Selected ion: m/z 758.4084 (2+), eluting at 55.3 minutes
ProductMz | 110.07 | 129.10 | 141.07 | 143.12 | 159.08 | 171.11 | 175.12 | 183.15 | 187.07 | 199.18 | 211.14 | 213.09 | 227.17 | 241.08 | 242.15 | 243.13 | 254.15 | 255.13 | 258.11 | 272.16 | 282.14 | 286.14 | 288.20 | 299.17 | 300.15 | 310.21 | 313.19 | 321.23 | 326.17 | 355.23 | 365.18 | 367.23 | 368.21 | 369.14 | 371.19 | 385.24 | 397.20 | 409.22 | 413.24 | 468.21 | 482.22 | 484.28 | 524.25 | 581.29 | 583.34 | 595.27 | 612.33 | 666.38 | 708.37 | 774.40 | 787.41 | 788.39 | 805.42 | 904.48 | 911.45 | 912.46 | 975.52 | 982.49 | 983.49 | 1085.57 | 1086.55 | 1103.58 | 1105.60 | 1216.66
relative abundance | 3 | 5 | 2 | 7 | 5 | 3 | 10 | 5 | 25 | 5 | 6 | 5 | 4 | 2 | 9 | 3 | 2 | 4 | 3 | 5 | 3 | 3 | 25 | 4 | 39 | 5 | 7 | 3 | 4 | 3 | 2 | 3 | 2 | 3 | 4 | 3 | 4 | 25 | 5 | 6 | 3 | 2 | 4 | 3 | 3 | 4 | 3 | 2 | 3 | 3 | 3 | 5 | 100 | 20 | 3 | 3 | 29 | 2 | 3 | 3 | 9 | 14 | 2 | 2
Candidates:
1) GELLQAVPLADSFR [99%]
PTMs: none | Precursor error: -4.6 ppm | Protein: DNA repair nuclease/redox regulator APEX1 (APEX1, P27695) | Location: 241-254 | Precursor neutral mass: 1514.802 Da
Peaks accounted for: 175.12 (y1), 409.22 (y3), 524.25 (y4), 595.27 (y5), 708.37 (y6), 805.42 (y7), 904.48 (y8), 975.52 (y9), 1103.58 (y10), 1216.66 (y11), 187.07 (b2), 300.15 (b3), 413.24 (b4), 612.33 (b6), 787.41 (y7-18), 788.39 (y7-17), 1085.57 (y10-18), 1086.55 (y10-17), 282.14 (b3-18), 159.08 (a2), 272.16 (a3), 385.24 (a4), 143.12 (internal AV-28), 171.11 (internal AV), 183.15 (internal PL-28), 199.18 (internal LL-28), 211.14 (internal PL), 227.17 (internal LL), 242.15 (internal LQ), 243.13 (internal EL), 299.17 (internal QAV), 310.21 (internal VPL), 313.19 (internal LQA), 355.23 (internal LLQ), 397.20 (internal PLAD)

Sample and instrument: organism=Homo sapiens. MS/MS fragmentation: HCD.